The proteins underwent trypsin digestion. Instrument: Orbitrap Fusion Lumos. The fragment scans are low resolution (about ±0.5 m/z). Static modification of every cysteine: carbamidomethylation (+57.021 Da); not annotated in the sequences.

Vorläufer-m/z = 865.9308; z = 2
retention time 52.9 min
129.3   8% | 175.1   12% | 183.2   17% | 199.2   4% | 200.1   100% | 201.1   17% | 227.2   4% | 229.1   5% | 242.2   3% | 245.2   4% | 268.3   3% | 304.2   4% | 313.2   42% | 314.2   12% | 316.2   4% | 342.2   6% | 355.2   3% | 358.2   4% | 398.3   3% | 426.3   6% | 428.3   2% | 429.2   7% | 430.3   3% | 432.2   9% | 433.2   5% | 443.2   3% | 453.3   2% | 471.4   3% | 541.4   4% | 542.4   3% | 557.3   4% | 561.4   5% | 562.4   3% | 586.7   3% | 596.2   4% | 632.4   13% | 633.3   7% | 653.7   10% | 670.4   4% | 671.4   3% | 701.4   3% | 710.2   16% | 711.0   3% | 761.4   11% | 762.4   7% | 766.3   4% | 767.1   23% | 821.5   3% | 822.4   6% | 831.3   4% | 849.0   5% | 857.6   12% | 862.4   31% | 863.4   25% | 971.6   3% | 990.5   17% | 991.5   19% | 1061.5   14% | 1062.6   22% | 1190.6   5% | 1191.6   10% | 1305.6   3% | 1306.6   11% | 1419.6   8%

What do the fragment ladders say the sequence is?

Neutral precursor mass: 1729.847 Da, from m/z 865.9308 at charge 2+.

y ladder as read from the C-terminus, with water plus a proton (19.018) as the base:
y1 175.1: +156.1 = R
y2 304.2: +129.1 = E
y3 432.2: +128.0 = K/Q
y4 561.4: +129.2 = E
y5 632.4: +71.0 = A
y6 761.4: +129.0 = E
y7 862.4: +101.0 = T
y8 990.5: +128.1 = K/Q
y9 1061.5: +71.0 = A
y10 1190.6: +129.1 = E
y11 1305.6: +115.0 = D
Step from the final y ion to the whole peptide (MH+): 425.3 = a gap (residues unknown)

b series read N-terminus first; origin at a proton (1.007):
b2 200.1: +199.1 = a gap, perhaps A + K/Q
b3 313.2: +113.1 = L/I
b4 426.3: +113.1 = L/I
b6 670.4: +244.1 = a gap, perhaps D + E, or F + P, or L/I + M, or M(+15.99) + P

Putting the steps together: <199.1>LLDEA(K/Q)TEAE(K/Q)ER. This is not a full sequence. L stands for leucine or isoleucine, which have the same mass.

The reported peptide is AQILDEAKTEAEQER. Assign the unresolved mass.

AQ weighs 199.096, for the gap of 199.1.
Whole peptide: calculated 1729.848 Da, measured 1729.847.

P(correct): 99%
Explained peaks: 175.1 (y1) | 183.2 (b2-NH3) | 200.1 (b2) | 304.2 (y2) | 313.2 (b3) | 398.3 (a4) | 426.3 (b4) | 432.2 (y3) | 561.4 (y4) | 632.4 (y5) | 633.3 (y5 M+1) | 653.7 (y11++) | 670.4 (b6) | 710.2 (y12++) | 761.4 (y6) | 762.4 (y6 M+1) | 862.4 (y7) | 990.5 (y8) | 1061.5 (y9) | 1190.6 (y10) | 1305.6 (y11)